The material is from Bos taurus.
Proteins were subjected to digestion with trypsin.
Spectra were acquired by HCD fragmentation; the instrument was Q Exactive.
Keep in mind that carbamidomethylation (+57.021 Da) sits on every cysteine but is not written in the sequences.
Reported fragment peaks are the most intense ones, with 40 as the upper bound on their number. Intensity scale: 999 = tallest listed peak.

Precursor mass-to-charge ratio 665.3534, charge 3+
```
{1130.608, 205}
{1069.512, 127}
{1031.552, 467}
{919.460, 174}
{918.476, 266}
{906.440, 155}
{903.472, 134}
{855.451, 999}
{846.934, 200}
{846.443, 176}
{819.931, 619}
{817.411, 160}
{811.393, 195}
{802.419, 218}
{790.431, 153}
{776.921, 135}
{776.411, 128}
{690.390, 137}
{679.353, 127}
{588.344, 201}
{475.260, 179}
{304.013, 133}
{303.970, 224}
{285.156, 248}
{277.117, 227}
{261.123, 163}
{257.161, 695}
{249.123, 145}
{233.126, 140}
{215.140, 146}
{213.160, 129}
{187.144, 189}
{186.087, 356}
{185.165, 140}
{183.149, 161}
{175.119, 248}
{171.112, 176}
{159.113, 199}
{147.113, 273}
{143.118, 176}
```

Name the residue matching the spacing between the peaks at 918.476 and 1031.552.
The two peaks differ by 113.076; this matches leucine or isoleucine (L/I), residue mass 113.084.

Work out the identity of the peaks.
internal-VA-CO (143.12); internal-VA (171.11); y1 (175.12); internal-VL-CO (185.17); b3 (186.09); internal-LT-CO (187.14); internal-VL (213.16); internal-LT (215.14); a4 (257.16); b4 (285.16); y4 (475.26); y5 (588.34); y14++ (776.41); b17-NH3++ (802.42); y7 (817.41); y15++ (819.93); b18++ (846.44); y16-NH3++ (846.93); y16++ (855.45); y8 (918.48); y9 (1031.55); y10 (1130.61)

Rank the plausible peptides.
AGGVASGLNHVLTNDLTAQR
Conf.: firm, 99%
Other contenders: none in contention

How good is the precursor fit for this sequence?
The m/z calculates to 665.3520, so the error is +2.1 ppm.

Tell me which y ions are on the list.
y1, y4, y5, y7, y8, y9, y10, y14, y15 and y16.

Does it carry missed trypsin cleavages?
No missed sites.

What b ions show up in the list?
b3, b4 and b18.